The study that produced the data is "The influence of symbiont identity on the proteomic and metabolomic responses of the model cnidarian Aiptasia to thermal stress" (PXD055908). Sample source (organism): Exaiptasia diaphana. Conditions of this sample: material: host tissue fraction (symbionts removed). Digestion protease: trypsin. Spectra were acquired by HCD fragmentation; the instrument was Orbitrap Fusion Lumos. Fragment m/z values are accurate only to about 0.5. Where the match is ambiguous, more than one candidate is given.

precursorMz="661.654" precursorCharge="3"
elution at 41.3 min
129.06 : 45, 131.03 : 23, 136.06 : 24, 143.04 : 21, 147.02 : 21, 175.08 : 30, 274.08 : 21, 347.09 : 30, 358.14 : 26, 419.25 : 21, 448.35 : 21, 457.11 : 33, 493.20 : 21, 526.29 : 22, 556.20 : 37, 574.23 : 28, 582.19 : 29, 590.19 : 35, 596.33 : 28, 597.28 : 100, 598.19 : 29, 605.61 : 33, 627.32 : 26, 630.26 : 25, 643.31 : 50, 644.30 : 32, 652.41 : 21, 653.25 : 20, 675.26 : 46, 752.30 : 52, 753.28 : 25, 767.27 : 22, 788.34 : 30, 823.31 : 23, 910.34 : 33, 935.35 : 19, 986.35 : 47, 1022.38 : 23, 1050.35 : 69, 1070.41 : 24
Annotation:
| m/z | ion |
|---|---|
| 129.06 | y1-H2O |
| 136.06 | imm. Y |
| 147.02 | y1 |
| 358.14 | b2 |
| 419.25 | y4 |
| 457.11 | b3 |
| 556.20 | b4 |
| 582.19 | y5 |
| 627.32 | b5 |
| 752.30 | y7 |
| 753.28 | y7 isotope |
| 767.27 | b7-H2O |
| 823.31 | y8 |
| 910.34 | y9 or y17 2+ |
| 1070.41 | y10 |
Proposed peptide: YH[Carbamidomethyl]VVAGTQC[Carbamidomethyl]SAGLYSGQK (about even, 40%) or [Carbamidomethyl]-YHVVAGTQC[Carbamidomethyl]SAGLYSGQK (less likely, 30%)
Observed mass: 1981.940 Da